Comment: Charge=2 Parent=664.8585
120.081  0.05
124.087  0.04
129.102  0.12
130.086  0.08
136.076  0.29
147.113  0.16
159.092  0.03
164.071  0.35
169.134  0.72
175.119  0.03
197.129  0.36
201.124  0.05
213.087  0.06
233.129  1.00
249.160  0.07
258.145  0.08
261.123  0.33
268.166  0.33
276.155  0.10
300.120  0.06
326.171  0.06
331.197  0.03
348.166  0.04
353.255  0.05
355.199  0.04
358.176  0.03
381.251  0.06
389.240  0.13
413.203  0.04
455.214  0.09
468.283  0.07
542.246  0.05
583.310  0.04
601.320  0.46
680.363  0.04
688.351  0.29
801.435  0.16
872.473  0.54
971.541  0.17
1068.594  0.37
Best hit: PYPVALSPDLEK
Assignment confidence: secure
Modifications: none; Formula: C62H97N13O19; Precursor error: +0.1 ppm; Matched intensity: 88%; Backbone bonds with an ion: 9 of 11; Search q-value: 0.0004; Neutral mass: 1327.702 Da; Residues whose order the peaks leave open: P1-Y2, P8-D9
Fragment ions:
120.081  0.05 <none>
124.087  0.04 <none>
129.102  0.12 <y1-H2O>
130.086  0.08 <y1-NH3>
136.076  0.29 <imm Y>
147.113  0.16 <y1>
159.092  0.03 <none>
164.071  0.35 <none>
169.134  0.72 <PV-CO internal>
175.119  0.03 <none>
197.129  0.36 <PV internal>
201.124  0.05 <LS internal>
213.087  0.06 <PD internal>
233.129  1.00 <a2>
249.160  0.07 <none>
258.145  0.08 <y2-H2O>
261.123  0.33 <b2>
268.166  0.33 <PVA internal>
276.155  0.10 <y2>
300.120  0.06 <SPD internal>
326.171  0.06 <PDL internal>
331.197  0.03 <none>
348.166  0.04 <none>
353.255  0.05 <none>
355.199  0.04 <none>
358.176  0.03 <b3>
381.251  0.06 <PVAL internal>
389.240  0.13 <y3>
413.203  0.04 <LSPD internal>
455.214  0.09 <PDLE internal>
468.283  0.07 <PVALS internal>
542.246  0.05 <none>
583.310  0.04 <y5-H2O>
601.320  0.46 <y5>
680.363  0.04 <none>
688.351  0.29 <y6>
801.435  0.16 <y7>
872.473  0.54 <y8>
971.541  0.17 <y9>
1068.594  0.37 <y10>

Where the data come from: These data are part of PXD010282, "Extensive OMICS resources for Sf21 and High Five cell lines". Species in the dataset: Spodoptera frugiperda and Trichoplusia ni. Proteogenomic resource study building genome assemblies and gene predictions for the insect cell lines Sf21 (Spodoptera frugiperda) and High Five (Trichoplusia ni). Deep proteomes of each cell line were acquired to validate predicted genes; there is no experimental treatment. The sample: strain: Sf21; material: cells; extract: tryptic peptides, high pH reversed-phase prefractionated; method: MaxQuant Andromeda peak list, HCD FTMS. Proteolysis: trypsin. Fragment m/z values are singly charged equivalents where a charge could be assigned, and as recorded otherwise.